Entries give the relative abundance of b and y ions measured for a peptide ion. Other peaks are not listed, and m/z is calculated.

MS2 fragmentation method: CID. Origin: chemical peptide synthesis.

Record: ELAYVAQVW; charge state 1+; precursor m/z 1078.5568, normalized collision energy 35
432.224 / 20 <y3+>
477.234 / 20 <b4+>
503.261 / 30 <y4+>
576.303 / 80 <b5+>
602.330 / 40 <y5+>
647.340 / 70 <b6+>
765.393 / 30 <y6+>
775.398 / 230 <b7+>
836.430 / 20 <y7+>
874.467 / 999 <b8+>

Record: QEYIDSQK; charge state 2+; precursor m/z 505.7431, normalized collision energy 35
258.108 / 50 <b2+>
275.171 / 10 <y2+>
362.203 / 200 <y3+>
377.193 / 140 <y6++>
421.172 / 10 <b3+>
477.230 / 999 <y4+>
590.314 / 150 <y5+>
649.283 / 30 <b5+>
753.378 / 160 <y6+>

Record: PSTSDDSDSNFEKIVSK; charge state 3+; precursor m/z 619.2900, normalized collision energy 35
185.092 / 30 <b2+>
234.145 / 50 <y2+>
286.140 / 30 <b3+>
287.700 / 20 <y5++>
333.213 / 50 <y3+>
373.172 / 20 <b4+>
425.755 / 30 <y7++>
446.297 / 60 <y4+>
482.777 / 20 <y8++>
488.199 / 70 <b5+>
526.293 / 390 <y9++>
574.392 / 70 <y5+>
583.806 / 30 <y10++>
603.226 / 90 <b6+>
627.322 / 80 <y11++>
684.836 / 250 <y12++>
690.258 / 20 <b7+>
703.435 / 70 <y6+>
705.786 / 20 <b13++>
742.349 / 80 <y13++>
762.328 / 30 <b14++>
785.865 / 370 <y14++>
805.285 / 130 <b8+>
811.863 / 30 <b15++>
836.389 / 999 <y15++>
850.503 / 40 <y7+>
855.379 / 10 <b16++>
879.905 / 749 <y16++>
892.317 / 10 <b9+>
964.546 / 20 <y8+>
1006.360 / 20 <b10+>
1051.578 / 30 <y9+>
1282.471 / 20 <b12+>

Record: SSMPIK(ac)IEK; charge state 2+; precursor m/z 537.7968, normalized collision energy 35
175.071 / 30 <b2+>
276.155 / 20 <y2+>
306.112 / 40 <b3+>
385.245 / 180 <y6++>
389.239 / 30 <y3+>
403.165 / 10 <b4+>
450.765 / 539 <y7++>
494.281 / 30 <y8++>
516.249 / 30 <b5+>
559.345 / 30 <y4+>
672.429 / 30 <y5+>
686.354 / 30 <b6+>
769.482 / 999 <y6+>
799.438 / 20 <b7+>
900.522 / 140 <y7+>
928.481 / 50 <b8+>

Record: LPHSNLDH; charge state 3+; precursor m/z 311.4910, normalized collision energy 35
156.077 / 20 <y1+>
275.143 / 10 <b5++>
293.135 / 20 <y5++>
348.203 / 20 <b3+>
361.664 / 20 <y6++>
384.188 / 20 <y3+>
410.191 / 999 <y7++>

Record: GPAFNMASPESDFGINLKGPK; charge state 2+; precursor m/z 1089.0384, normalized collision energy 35
429.282 / 73 <y4+>
487.230 / 54 <b5+>
542.366 / 91 <y5+>
618.270 / 73 <b6+>
656.409 / 164 <y6+>
689.308 / 73 <b7+>
701.372 / 36 <y13++>
769.493 / 54 <y7+>
776.340 / 145 <b8+>
780.407 / 36 <y15++>
826.515 / 127 <y8+>
845.927 / 54 <y16++>
902.949 / 36 <y17++>
938.949 / 36 <b18++>
967.459 / 73 <b19++>
973.583 / 527 <y9+>
976.483 / 54 <y18++>
1002.435 / 73 <b10+>
1012.001 / 36 <y19++>
1015.986 / 36 <b20++>
1060.528 / 36 <y20++>
1175.642 / 182 <y11+>
1204.494 / 182 <b12+>
1304.684 / 36 <y12+>
1351.562 / 18 <b13+>
1401.737 / 999 <y13+>
1488.769 / 490 <y14+>
1521.668 / 36 <b15+>
1559.806 / 218 <y15+>
1635.711 / 18 <b16+>
1690.847 / 54 <y16+>
1804.890 / 18 <y17+>
1876.890 / 18 <b18+>

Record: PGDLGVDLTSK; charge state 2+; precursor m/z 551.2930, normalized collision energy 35
234.145 / 60 <y2+>
270.108 / 589 <b3+>
335.193 / 70 <y3+>
383.193 / 250 <b4+>
416.742 / 20 <y8++>
440.214 / 80 <b5+>
448.277 / 290 <y4+>
474.256 / 10 <y9++>
502.767 / 20 <y10++>
539.282 / 260 <b6+>
563.304 / 250 <y5+>
654.309 / 220 <b7+>
662.372 / 180 <y6+>
719.393 / 999 <y7+>
767.393 / 30 <b8+>
832.477 / 230 <y8+>
868.441 / 30 <b9+>
947.504 / 190 <y9+>
955.473 / 20 <b10+>
1004.526 / 260 <y10+>

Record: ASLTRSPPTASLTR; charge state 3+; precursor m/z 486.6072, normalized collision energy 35
159.076 / 250 <b2+>
175.119 / 115 <y1+>
238.645 / 19 <y4++>
265.158 / 58 <b5++>
272.160 / 58 <b3+>
274.164 / 77 <y5++>
276.167 / 154 <y2+>
308.674 / 134 <b6++>
324.687 / 19 <y6++>
357.201 / 403 <b7++>
373.208 / 173 <b4+>
389.251 / 269 <y3+>
405.727 / 154 <b8++>
421.740 / 730 <y8++>
456.251 / 692 <b9++>
465.256 / 557 <y9++>
476.283 / 653 <y4+>
491.769 / 19 <b10++>
529.309 / 346 <b5+>
535.285 / 192 <b11++>
543.307 / 134 <y10++>
547.320 / 288 <y5+>
591.828 / 58 <b12++>
593.831 / 596 <y11++>
616.341 / 768 <b6+>
642.351 / 423 <b13++>
648.367 / 211 <y6+>
650.373 / 999 <y12++>
693.889 / 134 <y13++>
713.394 / 38 <b7+>
745.420 / 307 <y7+>
842.473 / 38 <y8+>
911.495 / 38 <b9+>

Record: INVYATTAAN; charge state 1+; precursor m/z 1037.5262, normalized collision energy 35
477.230 / 50 <y5+>
490.266 / 10 <b4+>
548.267 / 70 <y6+>
561.303 / 60 <b5+>
662.351 / 70 <b6+>
711.331 / 60 <y7+>
763.398 / 90 <b7+>
810.399 / 40 <y8+>
834.436 / 759 <b8+>
905.473 / 999 <b9+>

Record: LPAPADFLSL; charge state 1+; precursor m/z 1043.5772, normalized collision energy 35
379.234 / 10 <b4+>
450.271 / 50 <b5+>
565.298 / 230 <b6+>
712.366 / 280 <b7+>
762.403 / 999 <y7+>
825.451 / 390 <b8+>
833.440 / 210 <y8+>
912.483 / 230 <b9+>
930.493 / 230 <y9+>